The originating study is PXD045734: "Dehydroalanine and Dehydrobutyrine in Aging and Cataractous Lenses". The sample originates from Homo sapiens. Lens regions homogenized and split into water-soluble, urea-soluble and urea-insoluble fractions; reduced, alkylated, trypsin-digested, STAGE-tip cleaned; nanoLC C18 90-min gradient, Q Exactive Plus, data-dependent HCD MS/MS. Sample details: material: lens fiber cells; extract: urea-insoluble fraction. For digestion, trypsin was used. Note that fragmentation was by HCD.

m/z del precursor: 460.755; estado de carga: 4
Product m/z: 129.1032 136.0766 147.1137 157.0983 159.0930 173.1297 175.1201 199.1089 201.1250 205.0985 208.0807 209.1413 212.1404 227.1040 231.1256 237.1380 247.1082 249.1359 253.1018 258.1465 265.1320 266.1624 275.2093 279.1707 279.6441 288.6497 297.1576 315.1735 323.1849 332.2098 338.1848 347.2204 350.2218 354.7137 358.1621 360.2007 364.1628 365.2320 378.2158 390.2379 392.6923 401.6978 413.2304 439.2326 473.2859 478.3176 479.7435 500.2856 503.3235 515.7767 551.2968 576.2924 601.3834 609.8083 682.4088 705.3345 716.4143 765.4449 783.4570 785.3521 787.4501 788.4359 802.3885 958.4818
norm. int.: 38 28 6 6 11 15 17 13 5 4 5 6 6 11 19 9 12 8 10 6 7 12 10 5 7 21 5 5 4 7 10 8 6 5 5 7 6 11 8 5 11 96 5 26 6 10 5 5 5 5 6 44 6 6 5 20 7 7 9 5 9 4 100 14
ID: KHVLFGTVGVPEHTYR
Est. probability: 0.99
Competing matches: none
Molecular formula: C85H130N24O22 | Bond coverage: 12 of 15 | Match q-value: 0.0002 | Protein: Thy-1 membrane glycoprotein (THY1, P04216) | Species: Homo sapiens | Precursor neutral mass: 1838.991 Da | Order not fixed by the main ion series: K1-H2, F5-G6, G9-V10
Peak assignments: 129.10 int VG-CO; 136.08 imm Y; 157.10 int VG; 173.13 int TV-CO; 175.12 y1; 199.11 int PE-CO; 201.13 int TV; 205.10 int FG; 209.14 int HV-CO; 227.10 int PE; 237.14 int HV; 249.14 b2-NH3; 258.15 int GTV; 266.16 b2; 279.64 y4-H2O^2; 288.65 y4^2; 338.18 y2; 347.22 b3-H2O; 350.22 int HVL; 364.16 int PEH; 365.23 b3; 392.69 y6-H2O^2; 401.70 y6^2; 439.23 y3; 478.32 b4; 479.74 y8^2; 576.29 y4; 682.41 b6; 705.33 y5; 765.44 b7-H2O; 783.46 b7; 802.39 y6; 958.48 y8